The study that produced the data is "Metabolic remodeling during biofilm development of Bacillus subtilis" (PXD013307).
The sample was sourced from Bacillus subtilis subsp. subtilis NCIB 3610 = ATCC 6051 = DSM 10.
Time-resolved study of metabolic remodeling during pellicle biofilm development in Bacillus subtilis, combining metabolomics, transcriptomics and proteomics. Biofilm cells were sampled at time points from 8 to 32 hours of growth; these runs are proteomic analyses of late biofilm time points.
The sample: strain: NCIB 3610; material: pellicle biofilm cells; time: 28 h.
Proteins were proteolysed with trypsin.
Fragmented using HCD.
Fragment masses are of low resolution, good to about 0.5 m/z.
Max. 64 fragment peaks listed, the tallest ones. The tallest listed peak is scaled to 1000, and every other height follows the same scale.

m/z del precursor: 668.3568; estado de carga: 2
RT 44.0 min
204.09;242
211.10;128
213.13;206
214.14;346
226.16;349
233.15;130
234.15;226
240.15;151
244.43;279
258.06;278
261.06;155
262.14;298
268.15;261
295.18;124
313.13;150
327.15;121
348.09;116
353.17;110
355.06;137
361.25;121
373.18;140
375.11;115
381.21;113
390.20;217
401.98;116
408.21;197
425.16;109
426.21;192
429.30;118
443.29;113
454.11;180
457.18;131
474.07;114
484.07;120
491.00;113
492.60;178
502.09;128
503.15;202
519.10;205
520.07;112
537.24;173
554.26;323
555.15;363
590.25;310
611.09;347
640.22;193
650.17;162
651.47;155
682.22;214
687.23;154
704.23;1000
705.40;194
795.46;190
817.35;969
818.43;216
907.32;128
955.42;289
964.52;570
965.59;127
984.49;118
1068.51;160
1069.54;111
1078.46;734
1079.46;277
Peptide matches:
#1 SAVNFLNSLQSR | confident, 99%
Explained intensity: 44% | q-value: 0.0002 | Protein: Plipastatin synthase subunit D (ppsD, P94459) | Residues: 1659-1670 | Neutral mass: 1334.699 Da
Ions assigned: {"240.15": "b3-H2O", "258.06": "b3", "262.14": "y2", "355.06": "b4-NH3", "373.18": "y3-NH3", "390.20": "y3", "502.09": "b5-NH3", "503.15": "y4", "519.10": "b5", "590.25": "y5", "687.23": "y6-NH3", "704.23": "y6", "705.40": "y6 isotope", "817.35": "y7", "818.43": "y7 isotope", "964.52": "y8", "965.59": "y8 isotope", "1078.46": "y9", "1079.46": "y9 isotope"}